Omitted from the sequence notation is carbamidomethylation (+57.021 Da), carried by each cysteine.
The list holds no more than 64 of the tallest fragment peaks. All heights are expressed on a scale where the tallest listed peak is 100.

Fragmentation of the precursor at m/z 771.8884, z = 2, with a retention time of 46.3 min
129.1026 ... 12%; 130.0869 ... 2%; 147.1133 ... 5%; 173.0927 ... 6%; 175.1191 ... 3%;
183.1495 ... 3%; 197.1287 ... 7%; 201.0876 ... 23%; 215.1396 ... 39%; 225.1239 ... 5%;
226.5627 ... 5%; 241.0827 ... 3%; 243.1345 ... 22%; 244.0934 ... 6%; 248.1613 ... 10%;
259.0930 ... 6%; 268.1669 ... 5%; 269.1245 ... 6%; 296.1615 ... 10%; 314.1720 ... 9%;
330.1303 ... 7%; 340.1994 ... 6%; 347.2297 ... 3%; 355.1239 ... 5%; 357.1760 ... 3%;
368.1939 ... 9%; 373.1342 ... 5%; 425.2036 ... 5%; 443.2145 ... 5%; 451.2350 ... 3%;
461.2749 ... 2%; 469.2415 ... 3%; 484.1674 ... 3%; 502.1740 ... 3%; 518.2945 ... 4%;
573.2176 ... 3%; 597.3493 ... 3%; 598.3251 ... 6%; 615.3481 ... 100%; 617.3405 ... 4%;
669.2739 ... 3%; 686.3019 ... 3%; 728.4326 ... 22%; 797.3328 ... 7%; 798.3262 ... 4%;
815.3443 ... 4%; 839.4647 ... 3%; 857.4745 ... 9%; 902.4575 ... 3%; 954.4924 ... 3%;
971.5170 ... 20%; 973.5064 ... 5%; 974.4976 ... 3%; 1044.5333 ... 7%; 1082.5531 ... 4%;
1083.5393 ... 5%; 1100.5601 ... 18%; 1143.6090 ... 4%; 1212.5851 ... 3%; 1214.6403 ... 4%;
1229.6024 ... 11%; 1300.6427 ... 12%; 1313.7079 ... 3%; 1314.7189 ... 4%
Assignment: ELAEENELPGNVTK
Conf.: firm
Modifications: none; Calculated monoisotopic mass: 1541.7573 Da; Share of listed intensity explained: 85%; Backbone bonds with an ion: 12 of 13; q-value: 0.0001; Protein match: DNA 3'-5' helicase (Ferpe_1733, H9UE43); Location: 704-717; Taxon: Fervidobacterium pennivorans
Marked peaks:
129.1026 ... 12% <y(1)-H2O>; 130.0869 ... 2% <y(1)-NH3>; 147.1133 ... 5% <y(1)>; 173.0927 ... 6% <int. AE-CO>; 175.1191 ... 3% <none>;
183.1495 ... 3% <none>; 197.1287 ... 7% <none>; 201.0876 ... 23% <int. AE>; 215.1396 ... 39% <a(2)>; 225.1239 ... 5% <b(2)-H2O>;
226.5627 ... 5% <none>; 241.0827 ... 3% <int. EE-H2O>; 243.1345 ... 22% <b(2)>; 244.0934 ... 6% <int. EN>; 248.1613 ... 10% <y(2)>;
259.0930 ... 6% <int. EE>; 268.1669 ... 5% <int. LPG>; 269.1245 ... 6% <int. PGN>; 296.1615 ... 10% <b(3)-H2O>; 314.1720 ... 9% <b(3)>;
330.1303 ... 7% <int. AEE>; 340.1994 ... 6% <none>; 347.2297 ... 3% <y(3)>; 355.1239 ... 5% <int. EEN-H2O>; 357.1760 ... 3% <int. NEL>;
368.1939 ... 9% <int. PGNV>; 373.1342 ... 5% <int. EEN>; 425.2036 ... 5% <b(4)-H2O>; 443.2145 ... 5% <b(4)>; 451.2350 ... 3% <none>;
461.2749 ... 2% <y(4)>; 469.2415 ... 3% <int. PGNVT>; 484.1674 ... 3% <none>; 502.1740 ... 3% <none>; 518.2945 ... 4% <y(5)>;
573.2176 ... 3% <none>; 597.3493 ... 3% <none>; 598.3251 ... 6% <y(6)-NH3>; 615.3481 ... 100% <y(6)>; 617.3405 ... 4% <none>;
669.2739 ... 3% <b(6)-NH3>; 686.3019 ... 3% <b(6)>; 728.4326 ... 22% <y(7)>; 797.3328 ... 7% <b(7)-H2O>; 798.3262 ... 4% <none>;
815.3443 ... 4% <b(7)>; 839.4647 ... 3% <y(8)-H2O>; 857.4745 ... 9% <y(8)>; 902.4575 ... 3% <none>; 954.4924 ... 3% <y(9)-NH3>;
971.5170 ... 20% <y(9)>; 973.5064 ... 5% <none>; 974.4976 ... 3% <none>; 1044.5333 ... 7% <none>; 1082.5531 ... 4% <y(10)-H2O>;
1083.5393 ... 5% <y(10)-NH3>; 1100.5601 ... 18% <y(10)>; 1143.6090 ... 4% <none>; 1212.5851 ... 3% <y(11)-NH3>; 1214.6403 ... 4% <none>;
1229.6024 ... 11% <y(11)>; 1300.6427 ... 12% <y(12)>; 1313.7079 ... 3% <none>; 1314.7189 ... 4% <none>

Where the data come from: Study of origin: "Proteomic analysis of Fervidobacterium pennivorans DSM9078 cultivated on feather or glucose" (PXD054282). The sample was prepared from Fervidobacterium pennivorans DSM 9078. Proteolysis: trypsin. The mass spectrometer used for acquisition was Orbitrap Exploris 480.